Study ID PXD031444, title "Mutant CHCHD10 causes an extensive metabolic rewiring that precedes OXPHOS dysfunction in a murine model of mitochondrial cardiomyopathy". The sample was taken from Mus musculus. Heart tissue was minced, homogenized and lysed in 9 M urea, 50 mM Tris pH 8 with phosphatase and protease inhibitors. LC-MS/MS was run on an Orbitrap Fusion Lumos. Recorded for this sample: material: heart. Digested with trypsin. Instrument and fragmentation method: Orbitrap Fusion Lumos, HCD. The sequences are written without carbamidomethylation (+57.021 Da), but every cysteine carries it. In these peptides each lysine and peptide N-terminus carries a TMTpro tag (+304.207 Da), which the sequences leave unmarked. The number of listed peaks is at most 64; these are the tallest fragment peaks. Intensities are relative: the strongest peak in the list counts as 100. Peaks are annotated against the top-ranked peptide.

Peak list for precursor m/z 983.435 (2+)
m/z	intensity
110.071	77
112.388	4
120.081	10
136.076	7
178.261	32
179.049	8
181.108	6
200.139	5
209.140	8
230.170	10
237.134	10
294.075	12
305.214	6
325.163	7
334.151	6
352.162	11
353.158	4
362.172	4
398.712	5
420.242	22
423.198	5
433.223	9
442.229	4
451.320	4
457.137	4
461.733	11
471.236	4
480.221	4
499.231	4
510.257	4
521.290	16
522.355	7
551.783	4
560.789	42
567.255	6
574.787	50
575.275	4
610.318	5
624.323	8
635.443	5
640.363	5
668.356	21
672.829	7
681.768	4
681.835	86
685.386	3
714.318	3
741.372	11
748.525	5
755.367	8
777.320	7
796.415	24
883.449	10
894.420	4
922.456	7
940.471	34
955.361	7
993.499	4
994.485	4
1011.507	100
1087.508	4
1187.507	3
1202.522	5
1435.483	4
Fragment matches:
179.049,y1
294.075,y2
457.137,y3
955.361,y7
420.242,b1
521.290,b2
668.356,b3
796.415,b4
883.449,b5
940.471,b6
1011.507,b7
574.787,b8 2+
624.323,b9 2+
681.835,b10 2+
755.367,b11 2+
894.420,b13 2+
922.456,b6-H2O
993.499,b7-H2O
994.485,b7-NH3
672.829,b10-H2O 2+
640.363,a3
209.140,int. HV-CO
237.134,int. HV
352.162,int. HVD
353.158,int. SGAH
362.172,int. VDF
423.198,int. AHVD
499.231,int. HVDF
110.071,Imm-H
120.081,Imm-F
136.076,Imm-Y
305.214,cleaved tag
Possible sequences:
1. DTFQSGAHVDFYDC (prob. 99%)
Elemental formula: C80[13C]7H121N19[15N]2O29S; Theoretical neutral mass: 1964.8535 Da; Source protein: Sepiapterin reductase (Spr, Q91XH5); Position in protein: 249-262; Species: Mus musculus; Measured neutral mass: 1964.855 Da; Order taken from the database: none